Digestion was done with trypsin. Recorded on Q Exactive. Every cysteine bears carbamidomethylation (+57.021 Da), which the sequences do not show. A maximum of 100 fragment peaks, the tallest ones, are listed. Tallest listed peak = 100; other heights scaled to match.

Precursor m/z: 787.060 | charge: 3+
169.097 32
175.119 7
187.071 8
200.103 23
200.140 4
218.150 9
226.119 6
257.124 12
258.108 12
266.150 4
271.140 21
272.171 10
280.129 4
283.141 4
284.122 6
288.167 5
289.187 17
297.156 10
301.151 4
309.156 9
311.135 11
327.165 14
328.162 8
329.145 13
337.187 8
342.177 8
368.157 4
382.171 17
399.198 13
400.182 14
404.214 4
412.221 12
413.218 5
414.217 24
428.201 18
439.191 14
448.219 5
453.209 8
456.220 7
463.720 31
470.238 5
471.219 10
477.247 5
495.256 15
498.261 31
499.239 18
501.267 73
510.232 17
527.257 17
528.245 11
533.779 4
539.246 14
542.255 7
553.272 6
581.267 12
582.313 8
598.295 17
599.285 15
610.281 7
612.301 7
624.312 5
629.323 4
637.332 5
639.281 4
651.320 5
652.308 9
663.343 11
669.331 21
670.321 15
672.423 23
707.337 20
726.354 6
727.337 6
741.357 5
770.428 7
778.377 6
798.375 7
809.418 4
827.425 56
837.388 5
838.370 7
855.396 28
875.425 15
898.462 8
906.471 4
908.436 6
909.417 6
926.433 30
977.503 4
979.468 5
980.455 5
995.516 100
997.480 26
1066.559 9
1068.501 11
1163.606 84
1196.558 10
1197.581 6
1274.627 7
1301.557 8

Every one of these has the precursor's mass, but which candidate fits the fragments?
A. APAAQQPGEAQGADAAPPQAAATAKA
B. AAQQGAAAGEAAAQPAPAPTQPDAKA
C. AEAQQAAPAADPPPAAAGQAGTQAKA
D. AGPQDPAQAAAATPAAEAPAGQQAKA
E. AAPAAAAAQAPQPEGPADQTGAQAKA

Which one? B, AAQQGAAAGEAAAQPAPAPTQPDAKA. Ion types: b and y; matched: 3 for A, 24 for B, 6 for C, 5 for D and 2 for E.

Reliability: 99%
Matched peaks: 169.097 = int. PA | 187.071 = int. GE | 200.103 = int. AQ | 200.140 = y2-H2O+ | 218.150 = y2+ | 226.119 = int. QP | 257.124 = int. QQ | 258.108 = int. AGE | 266.150 = int. PAP | 271.140 = b3+ | 284.122 = int. PDA | 289.187 = y3+ | 297.156 = int. AQP | 309.156 = int. PTQ-H2O | 327.165 = int. PTQ | 328.162 = int. AQQ | 329.145 = int. AAGE | 337.187 = int. PAPA | 342.177 = int. AAAQ | 382.171 = b4-NH3+ | 399.198 = b4+ | 404.214 = y4+ | 412.221 = int. PDAK | 414.217 = y8++ | 439.191 = b5-NH3+ | 456.220 = b5+ | 495.256 = int. PAPTQ | 498.261 = y10++ | 501.267 = y5+ | 510.232 = b6-NH3+ | 527.257 = b6+ | 533.779 = y11++ | 539.246 = int. PTQPD | 581.267 = b7-NH3+ | 598.295 = b7+ | 610.281 = int. PTQPDA | 612.301 = y6-NH3+ | 629.323 = y6+ | 637.332 = y13-H2O++ | 651.320 = b8-H2O+ | 652.308 = b8-NH3+ | 669.331 = b8+ | 726.354 = b9+ | 809.418 = y8-H2O+ | 827.425 = y8+ | 837.388 = b10-H2O+ | 838.370 = b10-NH3+ | 855.396 = b10+ | 898.462 = y9+ | 926.433 = b11+ | 977.503 = y10-H2O+ | 979.468 = b12-H2O+ | 995.516 = y10+ | 1066.559 = y11+ | 1068.501 = b13+ | 1163.606 = y12+ | 1196.558 = b14+ | 1274.627 = y13-NH3+